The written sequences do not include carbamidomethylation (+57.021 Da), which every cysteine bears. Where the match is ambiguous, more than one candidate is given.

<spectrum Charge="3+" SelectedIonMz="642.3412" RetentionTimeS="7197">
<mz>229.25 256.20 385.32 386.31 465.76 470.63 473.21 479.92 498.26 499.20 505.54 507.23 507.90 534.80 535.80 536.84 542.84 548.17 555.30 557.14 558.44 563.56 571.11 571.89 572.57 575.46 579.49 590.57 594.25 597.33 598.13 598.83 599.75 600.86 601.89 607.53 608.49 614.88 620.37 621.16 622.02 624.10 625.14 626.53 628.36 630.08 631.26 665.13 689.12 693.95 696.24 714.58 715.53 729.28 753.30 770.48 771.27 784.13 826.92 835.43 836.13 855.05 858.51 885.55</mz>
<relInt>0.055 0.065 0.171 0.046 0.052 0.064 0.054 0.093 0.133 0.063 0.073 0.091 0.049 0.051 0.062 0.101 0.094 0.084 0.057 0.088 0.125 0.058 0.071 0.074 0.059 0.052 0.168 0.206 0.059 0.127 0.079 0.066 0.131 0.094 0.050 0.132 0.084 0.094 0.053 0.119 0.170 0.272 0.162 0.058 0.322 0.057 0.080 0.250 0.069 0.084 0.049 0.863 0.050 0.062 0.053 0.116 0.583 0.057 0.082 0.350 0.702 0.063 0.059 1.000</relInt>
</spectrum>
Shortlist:
#1 [+43.0058]-IVEIVDAITTTAQSHQR - less likely, 30%
#2 other - more likely than not, 70%
Observed mass: 1924.002 Da
What each peak is: y10 2+ 571.89, y11 2+ +A 607.53, y12 2+ +D 665.13, y13 2+ +V 714.58, y14 2+ +I 771.27, y15 2+ +E 835.43, y16 3+ +V 590.57, b2 +[+43.0058]-IV 256.20, b3 +E 385.32, b4 +I 498.26, b5 +V 597.33, b3 13C 386.31

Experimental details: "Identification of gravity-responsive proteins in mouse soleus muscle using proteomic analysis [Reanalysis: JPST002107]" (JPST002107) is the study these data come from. Origin (species): Mus musculus. Conditions of this sample: strain: C57BL/6J; material: soleus muscle; treatment: hypergravity. The proteins underwent trypsin digestion. These spectra were measured on LTQ Orbitrap Elite. Expect fragment mass errors of up to 0.5 m/z.